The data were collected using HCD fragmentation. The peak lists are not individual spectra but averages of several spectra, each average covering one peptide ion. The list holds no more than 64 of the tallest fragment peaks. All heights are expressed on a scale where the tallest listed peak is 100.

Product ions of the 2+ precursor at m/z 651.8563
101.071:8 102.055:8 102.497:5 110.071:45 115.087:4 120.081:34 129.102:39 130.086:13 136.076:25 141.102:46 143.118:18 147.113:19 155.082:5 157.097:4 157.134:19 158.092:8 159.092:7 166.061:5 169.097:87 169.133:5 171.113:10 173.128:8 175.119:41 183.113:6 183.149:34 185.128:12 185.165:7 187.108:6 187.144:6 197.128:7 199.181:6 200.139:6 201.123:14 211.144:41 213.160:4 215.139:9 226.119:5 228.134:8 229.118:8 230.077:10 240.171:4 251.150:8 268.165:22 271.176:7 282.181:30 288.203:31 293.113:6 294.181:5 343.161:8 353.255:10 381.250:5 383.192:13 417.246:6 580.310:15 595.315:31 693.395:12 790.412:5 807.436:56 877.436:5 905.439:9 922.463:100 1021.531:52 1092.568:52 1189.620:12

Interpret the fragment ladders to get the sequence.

Precursor record: m/z 651.8563 | charge 2+ | neutral mass 1301.698 Da.

y ions: C-terminus first, starting mass water plus a proton (19.018):
y1 175.119: +156.101 = R
y2 288.203: +113.084 = L/I
y3 417.246: +129.043 = E
y4 580.310: +163.064 = Y
y5 693.395: +113.085 = L/I
y6 807.436: +114.041 = N
y7 922.463: +115.027 = perhaps D
y8 1021.531: +99.068 = V
y9 1092.568: +71.037 = A
y10 1189.620: +97.052 = P
Mass difference, last y ion to MH+: 113.09 = L/I

Reading from the N-terminal end, the b series starts at a proton (1.007):
b2 211.144: +210.137 = a gap, perhaps L/I + P
b3 282.181: +71.037 = A
b4 381.250: +99.069 = V

Partial sequence: LPAV{115.027}NLYELR. L = Leu or Ile.

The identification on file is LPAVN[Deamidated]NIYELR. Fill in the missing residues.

115.027: N[Deamidated], 115.027 by calculation
The peptide's calculated mass is 1301.698 Da.

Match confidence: 98%
Fragment ions:
102.055,immonium E
136.076,immonium Y
141.102,int PA-CO
143.118,int AV-CO
158.092,y1-NH3
169.097,int PA
171.113,int AV
175.119,y1
183.149,a2
200.139,int NI-CO
211.144,b2
228.134,int NI
230.077,int N[Deamidated]N
268.165,int PAV
271.176,y2-NH3
282.181,b3
288.203,y2
293.113,int YE
343.161,int N[Deamidated]NI
353.255,a4
381.250,b4
383.192,int PAVN[Deamidated]
417.246,y3
580.310,y4
595.315,y10²⁺
693.395,y5
790.412,y6-NH3
807.436,y6
905.439,y7-NH3
922.463,y7
1021.531,y8
1092.568,y9
1189.620,y10